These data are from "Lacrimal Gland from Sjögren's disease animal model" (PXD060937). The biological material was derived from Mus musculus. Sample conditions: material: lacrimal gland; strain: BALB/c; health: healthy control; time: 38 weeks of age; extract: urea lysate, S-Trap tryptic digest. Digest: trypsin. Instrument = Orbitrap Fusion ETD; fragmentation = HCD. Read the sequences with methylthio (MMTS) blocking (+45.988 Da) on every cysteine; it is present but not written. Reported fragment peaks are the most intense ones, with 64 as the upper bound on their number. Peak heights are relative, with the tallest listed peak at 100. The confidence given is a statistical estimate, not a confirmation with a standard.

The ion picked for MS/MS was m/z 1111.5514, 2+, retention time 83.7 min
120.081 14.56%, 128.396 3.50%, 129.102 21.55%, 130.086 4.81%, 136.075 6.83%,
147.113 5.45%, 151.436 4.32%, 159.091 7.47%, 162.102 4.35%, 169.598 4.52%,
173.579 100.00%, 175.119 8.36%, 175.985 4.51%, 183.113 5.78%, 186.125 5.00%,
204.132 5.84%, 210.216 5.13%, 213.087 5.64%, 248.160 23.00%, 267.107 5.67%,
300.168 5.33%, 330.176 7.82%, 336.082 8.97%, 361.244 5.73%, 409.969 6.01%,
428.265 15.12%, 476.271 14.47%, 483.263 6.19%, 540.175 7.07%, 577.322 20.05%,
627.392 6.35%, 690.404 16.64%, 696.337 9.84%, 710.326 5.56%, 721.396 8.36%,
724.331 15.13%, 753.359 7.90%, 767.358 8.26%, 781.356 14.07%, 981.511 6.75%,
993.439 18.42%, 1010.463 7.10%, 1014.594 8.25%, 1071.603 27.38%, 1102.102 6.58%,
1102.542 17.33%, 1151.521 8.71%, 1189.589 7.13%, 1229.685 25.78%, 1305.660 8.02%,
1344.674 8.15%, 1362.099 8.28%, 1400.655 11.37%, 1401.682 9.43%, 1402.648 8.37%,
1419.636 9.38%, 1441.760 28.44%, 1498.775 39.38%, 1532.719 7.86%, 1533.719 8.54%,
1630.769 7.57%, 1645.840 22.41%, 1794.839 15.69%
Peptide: KIWCFGPDGTGPNILTDITK [99%]
Chemical formula: C100H156N24O29S2
Calculated mass: 2221.0911 Da
Precursor error: -1.3 ppm
Intensity explained: 62%
Cleavages seen: 15 of 19
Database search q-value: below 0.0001
From protein: Elongation factor 2 (Eef2, P58252)
Residues: 648-667
Organism: Mus musculus
Measured neutral mass: 2221.088 Da
Interpreted peaks: 147.113 is y1, 248.160 is y2, 361.244 is y3, 476.271 is y4, 577.322 is y5, 690.404 is y6, 1014.594 is y9, 1071.603 is y10, 1229.685 is y12, 1344.674 is y13, 1441.760 is y14, 1498.775 is y15, 1645.840 is y16, 1794.839 is y17, 428.265 is b3, 724.331 is b5, 781.356 is b6, 993.439 is b8, 1151.521 is b10, 1419.636 is b13, 710.326 is b13++, 1532.719 is b14, 129.102 is y1-H2O, 130.086 is y1-NH3, 696.337 is a5, 753.359 is a6, 1102.542 is prec-H2O++, 213.087 is internal-PD, 300.168 is internal-IW, 336.082 is internal-WC, 540.175 is internal-WCFG, 120.081 is imm. F, 159.091 is imm. W, 1533.719 is b14 isotope